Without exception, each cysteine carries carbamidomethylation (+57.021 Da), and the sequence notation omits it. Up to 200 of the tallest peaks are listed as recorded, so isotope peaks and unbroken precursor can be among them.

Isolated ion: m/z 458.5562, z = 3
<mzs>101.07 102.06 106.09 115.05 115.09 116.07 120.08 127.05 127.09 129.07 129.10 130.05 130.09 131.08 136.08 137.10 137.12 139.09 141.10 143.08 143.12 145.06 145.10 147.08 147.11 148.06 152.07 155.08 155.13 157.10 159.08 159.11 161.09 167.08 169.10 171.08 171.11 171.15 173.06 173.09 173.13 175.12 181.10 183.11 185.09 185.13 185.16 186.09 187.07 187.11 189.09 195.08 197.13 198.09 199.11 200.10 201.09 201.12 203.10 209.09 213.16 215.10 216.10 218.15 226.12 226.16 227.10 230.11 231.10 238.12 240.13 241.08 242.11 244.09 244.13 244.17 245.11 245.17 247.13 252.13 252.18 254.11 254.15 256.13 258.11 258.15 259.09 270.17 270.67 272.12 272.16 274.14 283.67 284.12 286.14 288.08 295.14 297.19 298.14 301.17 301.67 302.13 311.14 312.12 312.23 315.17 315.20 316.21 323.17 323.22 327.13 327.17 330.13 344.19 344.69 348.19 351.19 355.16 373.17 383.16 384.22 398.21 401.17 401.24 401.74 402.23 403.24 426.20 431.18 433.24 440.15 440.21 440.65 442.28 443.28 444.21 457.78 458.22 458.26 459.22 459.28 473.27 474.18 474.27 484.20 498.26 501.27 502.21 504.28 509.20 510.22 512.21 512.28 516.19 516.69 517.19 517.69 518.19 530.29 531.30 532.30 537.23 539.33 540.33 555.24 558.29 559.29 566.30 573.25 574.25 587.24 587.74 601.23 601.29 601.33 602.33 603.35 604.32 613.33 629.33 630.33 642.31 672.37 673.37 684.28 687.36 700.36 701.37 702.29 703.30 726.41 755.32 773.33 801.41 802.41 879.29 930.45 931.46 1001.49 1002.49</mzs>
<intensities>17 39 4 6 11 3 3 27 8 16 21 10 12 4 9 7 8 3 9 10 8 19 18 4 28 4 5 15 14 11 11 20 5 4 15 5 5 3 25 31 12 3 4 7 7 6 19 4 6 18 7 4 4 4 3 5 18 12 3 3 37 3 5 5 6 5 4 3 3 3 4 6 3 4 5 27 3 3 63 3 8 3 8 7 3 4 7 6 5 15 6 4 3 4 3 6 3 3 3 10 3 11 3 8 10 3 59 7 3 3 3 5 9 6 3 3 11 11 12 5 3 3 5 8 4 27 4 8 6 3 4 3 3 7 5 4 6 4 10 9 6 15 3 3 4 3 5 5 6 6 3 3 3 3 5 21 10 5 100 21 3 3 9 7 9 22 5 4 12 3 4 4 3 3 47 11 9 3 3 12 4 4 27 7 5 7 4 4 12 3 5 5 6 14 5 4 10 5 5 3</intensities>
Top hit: GDVTAEEAAGASPAK
Probability correct: 99%
Modified residues: none | Monoisotopic mass: 1372.6470 Da | Bonds covered: 13 of 14 | Source protein: MARCKS-related protein (MARCKSL1, P49006) | Neutral mass: 1372.647 Da
Peak identities: 102.06 -> Imm-E, 129.10 -> y1-H2O, 130.09 -> y1-NH3, 145.06 -> a2, 147.11 -> y1, 173.06 -> b2, 198.09 -> internal-GAS-H2O, 200.10 -> internal-AAG, 201.12 -> y2-NH3, 216.10 -> internal-GAS, 218.15 -> y2, 238.12 -> internal-ASP-H2O, 244.13 -> a3, 254.11 -> b3-H2O, 254.15 -> internal-VTA-H2O, 256.13 -> internal-ASP, 272.12 -> b3, 272.16 -> internal-VTA, 284.12 -> internal-TAE-H2O, 297.19 -> y3-H2O, 301.17 -> y7^2, 301.67 -> y7^2 13C, 302.13 -> internal-TAE, 312.12 -> internal-AEE-H2O, 315.20 -> y3, 316.21 -> y3 13C, 327.17 -> internal-ASPA, 330.13 -> internal-AEE, 355.16 -> b4-H2O, 373.17 -> b4, 384.22 -> y4-H2O, 401.17 -> internal-AEEA, 402.23 -> y4, 403.24 -> y4 13C, 426.20 -> b5-H2O, 431.18 -> internal-TAEE, 444.21 -> b5, 473.27 -> y5, 474.27 -> y5 13C, 512.28 -> y6-H2O, 530.29 -> y6, 531.30 -> y6 13C, 532.30 -> y6 13C2, 555.24 -> b6-H2O, 573.25 -> b6, 574.25 -> b6 13C, 601.33 -> y7, 602.33 -> y7 13C, 672.37 -> y8, 673.37 -> y8 13C, 684.28 -> b7-H2O, 702.29 -> b7, 703.30 -> b7 13C, 755.32 -> b8-H2O, 773.33 -> b8, 801.41 -> y9, 802.41 -> y9 13C, 930.45 -> y10, 931.46 -> y10 13C, 1001.49 -> y11, 1002.49 -> y11 13C

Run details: The sample derives from Homo sapiens. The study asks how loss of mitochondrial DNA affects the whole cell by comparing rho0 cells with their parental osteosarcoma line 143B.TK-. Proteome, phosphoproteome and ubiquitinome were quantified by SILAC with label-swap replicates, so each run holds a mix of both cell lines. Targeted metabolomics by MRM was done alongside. Conditions of this sample: material: cells; strain: 143B.TK- and its rho0 derivative (mixed); method: SILAC labelling, Q Exactive; silac mix: rho0 cells versus parental 143B.TK- cells. The digestion used trypsin. Ion dissociation was performed by HCD.